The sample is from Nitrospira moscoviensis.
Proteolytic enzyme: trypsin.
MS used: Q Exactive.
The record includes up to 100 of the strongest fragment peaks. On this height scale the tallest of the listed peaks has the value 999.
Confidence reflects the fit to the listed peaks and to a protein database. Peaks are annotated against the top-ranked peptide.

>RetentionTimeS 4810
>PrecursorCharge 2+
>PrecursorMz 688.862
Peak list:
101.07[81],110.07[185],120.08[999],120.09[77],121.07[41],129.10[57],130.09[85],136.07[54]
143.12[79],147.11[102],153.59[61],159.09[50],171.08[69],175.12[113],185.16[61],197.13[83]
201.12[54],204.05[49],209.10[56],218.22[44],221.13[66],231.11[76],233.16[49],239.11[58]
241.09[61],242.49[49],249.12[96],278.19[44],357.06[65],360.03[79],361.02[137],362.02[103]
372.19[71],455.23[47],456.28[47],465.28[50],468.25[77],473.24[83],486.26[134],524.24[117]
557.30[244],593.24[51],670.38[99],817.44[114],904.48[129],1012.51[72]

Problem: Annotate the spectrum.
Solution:
120.08,imm F
557.30,y5
110.07,imm H
486.26,y4
904.48,y8
817.44,y7
147.11,y1
670.38,y6
249.12,int. FT
130.09,y1-NH3
197.13,a2
473.24,b4
101.07,imm Q
468.25,y4-H2O
231.11,int. FT-H2O
372.19,b3
221.13,int. FT-CO
239.11,int. HT
129.10,y1-H2O
455.23,b4-H2O

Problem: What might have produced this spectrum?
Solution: (pyro)-QLFTSFIAHTTK [firm]

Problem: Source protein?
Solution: Putative Regulatory protein, FmdB family (NITMOv2_3832, A0A0K2GH04), residues 43 to 54.